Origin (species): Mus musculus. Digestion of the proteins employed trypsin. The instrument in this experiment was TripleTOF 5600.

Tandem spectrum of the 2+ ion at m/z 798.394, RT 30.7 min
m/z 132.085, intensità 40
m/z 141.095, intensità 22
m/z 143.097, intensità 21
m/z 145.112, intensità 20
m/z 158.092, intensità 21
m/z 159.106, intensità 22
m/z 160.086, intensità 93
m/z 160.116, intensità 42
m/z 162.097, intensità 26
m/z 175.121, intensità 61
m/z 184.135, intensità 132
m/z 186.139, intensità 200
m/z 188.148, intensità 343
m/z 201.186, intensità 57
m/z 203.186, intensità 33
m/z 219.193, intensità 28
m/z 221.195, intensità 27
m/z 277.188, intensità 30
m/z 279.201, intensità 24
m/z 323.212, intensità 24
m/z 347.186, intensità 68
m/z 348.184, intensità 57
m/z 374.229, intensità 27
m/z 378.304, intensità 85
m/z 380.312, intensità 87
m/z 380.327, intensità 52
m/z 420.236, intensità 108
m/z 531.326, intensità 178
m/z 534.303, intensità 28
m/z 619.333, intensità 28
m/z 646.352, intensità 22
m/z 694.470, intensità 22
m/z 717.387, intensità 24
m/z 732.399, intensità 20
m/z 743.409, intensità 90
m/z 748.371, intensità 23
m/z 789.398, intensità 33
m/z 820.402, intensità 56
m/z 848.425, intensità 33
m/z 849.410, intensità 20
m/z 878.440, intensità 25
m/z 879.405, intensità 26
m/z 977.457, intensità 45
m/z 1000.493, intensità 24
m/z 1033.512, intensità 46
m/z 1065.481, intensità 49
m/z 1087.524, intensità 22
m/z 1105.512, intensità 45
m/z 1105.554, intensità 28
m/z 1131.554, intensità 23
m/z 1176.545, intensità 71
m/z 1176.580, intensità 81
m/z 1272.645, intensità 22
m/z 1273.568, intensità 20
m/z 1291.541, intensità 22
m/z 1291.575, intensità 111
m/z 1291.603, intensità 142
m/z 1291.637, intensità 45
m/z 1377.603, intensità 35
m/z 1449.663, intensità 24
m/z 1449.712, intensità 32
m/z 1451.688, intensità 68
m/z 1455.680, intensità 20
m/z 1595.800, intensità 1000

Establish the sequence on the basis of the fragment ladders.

At charge 2+, a precursor m/z of 798.394 gives a neutral mass of 1594.773 Da.

y-ion ladder, read starting at the C-terminus, from H2O plus a proton (19.018):
y1 175.121: +156.103 = R
y? 531.326: +356.205 = a gap (residues unknown)
y? 646.352: +115.026 = D
y? 717.387: +71.035 = A
y? 848.425: +131.038 = M
y? 977.457: +129.032 = E
y? 1105.512: +128.055 = Q
How far from the last y ion to MH+? 490.27 = tentatively W, or A + D, or E + G, after taking off the terminal +304.21, order unknown

b series read N-terminus first; origin at a proton (1.007):
b1 420.236: +419.229 = D with the terminal +304.21
b3 619.333: +199.097 = tentatively A + Q, order unknown
b4 748.371: +129.038 = E
b5 879.405: +131.034 = M
b? 1065.481: +186.076 = tentatively W, or A + D, or E + G, order unknown

Across the two ladders, b 420.236 to the complement of y 1105.512: 71.04 = A

Together the steps give [+304.2054]-DAQEMAD<356.205>R, with each open stretch written as its mass.

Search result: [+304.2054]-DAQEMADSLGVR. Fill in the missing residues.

The gap of 356.205 is SLGV, calculated 356.206.
Its calculated mass is 1594.793 Da, and the precursor gives 1594.773.

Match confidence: highly likely
Peak annotations: y1-NH3 = 158.092, y1 = 175.121, b1 = 420.236, y5 = 531.326, b3 = 619.333, y6 = 646.352, y7 = 717.387, b4 = 748.371, precursor-H2O 2+ = 789.398, y8 = 848.425, b5 = 879.405, y9 = 977.457, b7 = 1065.481, y10-H2O = 1087.524, y10 = 1105.512, y11 = 1176.580, precursor = 1595.800